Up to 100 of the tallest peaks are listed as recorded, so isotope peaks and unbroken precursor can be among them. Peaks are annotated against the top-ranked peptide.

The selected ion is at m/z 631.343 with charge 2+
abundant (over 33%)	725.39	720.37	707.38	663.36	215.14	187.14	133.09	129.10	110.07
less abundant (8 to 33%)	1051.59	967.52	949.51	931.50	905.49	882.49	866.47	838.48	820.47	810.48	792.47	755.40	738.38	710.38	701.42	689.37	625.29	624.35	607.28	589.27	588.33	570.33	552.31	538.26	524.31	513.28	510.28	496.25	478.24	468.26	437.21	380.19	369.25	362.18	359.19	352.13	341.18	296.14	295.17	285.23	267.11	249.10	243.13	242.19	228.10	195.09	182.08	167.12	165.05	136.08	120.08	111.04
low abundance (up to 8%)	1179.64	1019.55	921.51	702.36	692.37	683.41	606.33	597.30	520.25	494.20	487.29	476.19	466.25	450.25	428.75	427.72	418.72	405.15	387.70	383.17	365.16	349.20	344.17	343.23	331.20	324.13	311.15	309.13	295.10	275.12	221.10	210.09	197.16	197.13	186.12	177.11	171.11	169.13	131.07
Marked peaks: [(110.07, "imm H"), (215.14, "a2"), (720.37, "b7-H2O"), (182.08, "y1"), (738.38, "b7"), (380.19, "b3"), (136.08, "imm Y"), (607.28, "b6-H2O"), (838.48, "a8"), (625.29, "b6"), (949.51, "b9-H2O"), (295.17, "y2"), (967.52, "b9"), (866.47, "b8"), (362.18, "b3-H2O"), (538.26, "b5"), (510.28, "y9^2"), (710.38, "a7"), (524.31, "y4"), (437.21, "b4"), (296.14, "int. HGT"), (359.19, "int. GTSL"), (882.49, "y8"), (243.13, "b2"), (1019.55, "y9"), (383.17, "int. HGTS"), (597.30, "a6"), (520.25, "b5-H2O"), (343.23, "int. LKT"), (324.13, "int. EHG")]
Possible sequences: {"LEHGTSLKTLY": 0.99}
Mods: none | Calculated mass: 1260.6714 Da | Share of listed intensity explained: 39% | Cleavages seen: 9 of 10 | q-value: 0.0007 | Source protein: Nuclear receptor coactivator 7 (NCOA7, Q8NI08) | Location: 811-821 | Species: Homo sapiens | Order not shown by the fragments: L1-E2

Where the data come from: Sample source (organism): Homo sapiens. Experimental condition: material: lung tumor tissue; clinical group: non-small cell lung carcinoma; extract: MHC class I immunoprecipitation (W6/32), eluted peptides. The peptides were analyzed without enzymatic digestion. MS/MS acquired on orbitrap.